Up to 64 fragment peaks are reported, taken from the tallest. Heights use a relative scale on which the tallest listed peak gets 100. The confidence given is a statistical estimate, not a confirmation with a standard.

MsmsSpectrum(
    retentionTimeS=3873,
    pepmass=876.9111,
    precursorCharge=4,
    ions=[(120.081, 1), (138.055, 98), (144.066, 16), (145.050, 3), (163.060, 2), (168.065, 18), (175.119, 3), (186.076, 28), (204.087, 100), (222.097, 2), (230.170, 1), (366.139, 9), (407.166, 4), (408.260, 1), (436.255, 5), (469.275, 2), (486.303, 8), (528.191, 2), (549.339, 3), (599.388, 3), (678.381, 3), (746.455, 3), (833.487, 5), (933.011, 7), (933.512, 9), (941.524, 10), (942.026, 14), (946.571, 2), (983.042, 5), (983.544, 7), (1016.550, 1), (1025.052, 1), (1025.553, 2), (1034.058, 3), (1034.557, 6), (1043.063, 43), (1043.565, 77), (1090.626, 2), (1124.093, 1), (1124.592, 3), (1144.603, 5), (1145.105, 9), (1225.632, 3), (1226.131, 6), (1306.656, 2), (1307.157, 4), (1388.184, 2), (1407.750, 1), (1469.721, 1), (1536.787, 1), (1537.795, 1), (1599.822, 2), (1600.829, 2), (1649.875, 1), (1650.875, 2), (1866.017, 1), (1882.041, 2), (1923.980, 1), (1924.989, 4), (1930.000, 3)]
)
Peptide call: [TMTpro]-MIEN[Glycan:HexNAc4Hex5]GSLSFLPTLR - 0.90
Modified residues: a TMTpro tag on the N-terminus and an N-glycan of composition HexNAc4Hex5 on N4
Mass error: -0.5 ppm
Intensity explained: 86%
Bonds covered: 10 of 13
Neutral mass: 3503.615 Da
Fragment assignments:
ion	m/z
imm. F	120.081
HexNAc fragment	138.055
HexNAc fragment	144.066
HexNAc-2H2O	168.065
y1	175.119
HexNAc-H2O	186.076
HexNAc	204.087
HexHexNAc	366.139
a1	408.260
b1	436.255
y4-17	469.275
y4	486.303
Hex2HexNAc	528.191
b2	549.339
y5	599.388
b3	678.381
y6	746.455
y7	833.487
Y0^2+	941.524
Y0^2+ isotope	942.026
y8	946.571
Y1^2+	1043.063
Y1^2+ isotope	1043.565
y10	1090.626
Y2^2+	1144.603
Y2^2+ isotope	1145.105
Y3^2+	1225.632
Y3^2+ isotope	1226.131
Y4^2+	1306.656
Y4^2+ isotope	1307.157
Y0	1882.041

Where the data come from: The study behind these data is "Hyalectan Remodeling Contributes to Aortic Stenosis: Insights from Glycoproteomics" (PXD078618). Species of origin: Homo sapiens. Sample conditions: material: aortic valve leaflet; extract: guanidine HCl extract, glycopeptide enriched (HILIC-Z); multiplexed groups: control valve, noncalcified and calcified regions of diseased valve, pooled reference. The digestion used trypsin. Spectra were recorded on Orbitrap Ascend using HCD fragmentation.